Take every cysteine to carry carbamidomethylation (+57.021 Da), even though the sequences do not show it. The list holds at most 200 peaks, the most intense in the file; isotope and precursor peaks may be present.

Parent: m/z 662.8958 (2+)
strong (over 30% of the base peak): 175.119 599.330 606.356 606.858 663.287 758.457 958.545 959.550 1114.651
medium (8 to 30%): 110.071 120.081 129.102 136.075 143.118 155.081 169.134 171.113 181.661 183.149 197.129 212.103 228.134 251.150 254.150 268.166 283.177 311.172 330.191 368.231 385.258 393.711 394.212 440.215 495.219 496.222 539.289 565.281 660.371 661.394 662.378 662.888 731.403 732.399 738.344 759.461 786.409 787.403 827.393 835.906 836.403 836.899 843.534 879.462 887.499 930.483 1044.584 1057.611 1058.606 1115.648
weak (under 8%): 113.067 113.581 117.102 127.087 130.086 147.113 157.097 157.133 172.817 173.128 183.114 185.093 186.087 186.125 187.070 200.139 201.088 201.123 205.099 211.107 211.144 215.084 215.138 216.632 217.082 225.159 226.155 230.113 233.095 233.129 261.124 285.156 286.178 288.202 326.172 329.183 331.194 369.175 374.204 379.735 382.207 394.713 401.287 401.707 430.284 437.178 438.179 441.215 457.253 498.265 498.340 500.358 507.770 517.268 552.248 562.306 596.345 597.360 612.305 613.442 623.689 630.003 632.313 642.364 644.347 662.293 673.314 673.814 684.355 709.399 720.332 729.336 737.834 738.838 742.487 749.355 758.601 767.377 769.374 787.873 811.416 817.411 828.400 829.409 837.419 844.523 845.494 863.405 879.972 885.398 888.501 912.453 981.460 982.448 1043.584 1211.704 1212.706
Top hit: LPGVDTELVILR (confidence 99%)
Modified residues: none
Formula: C60H105N15O18
Mass error: +0.6 ppm
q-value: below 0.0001
From protein: Conserved protein (Rv0464c, O53749)
Location: 67-78
Organism: Mycobacterium tuberculosis
Observed mass: 1323.777 Da
Order taken from the database: V4-D5
Annotation:
1114.651	y_10
606.356	y_11^2+
175.119	y_1
606.858	y_11^2+ M+1
1115.648	y_10 M+1
843.534	y_7
254.150	int. PGV
183.149	a_2
268.166	b_3
211.144	b_2
369.175	int. PGVD
742.487	y_6
613.442	y_5
1211.704	y_11
288.202	y_2
500.358	y_4
1212.706	y_11 M+1
401.287	y_3
Further peaks fit a co-eluting peptide: VQTAITMGQVAEPYLPLR/3 at m/z 663.03, with b_2 228.134, b_3 329.183, y_3 385.258, y_4 498.340, y_6 758.457, y_7 887.499, y_8 958.545, y_9 1057.611

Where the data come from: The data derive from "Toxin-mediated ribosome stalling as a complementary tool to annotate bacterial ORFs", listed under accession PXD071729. Species: Mycobacterium tuberculosis H37Rv. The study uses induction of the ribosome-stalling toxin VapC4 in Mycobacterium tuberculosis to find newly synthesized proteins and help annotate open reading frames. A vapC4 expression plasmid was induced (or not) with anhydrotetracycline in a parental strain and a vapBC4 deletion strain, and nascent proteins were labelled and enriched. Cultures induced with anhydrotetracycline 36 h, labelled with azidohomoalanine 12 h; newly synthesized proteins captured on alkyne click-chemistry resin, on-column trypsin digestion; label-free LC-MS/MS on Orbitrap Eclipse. enzyme=trypsin. Spectra were acquired on Orbitrap Eclipse.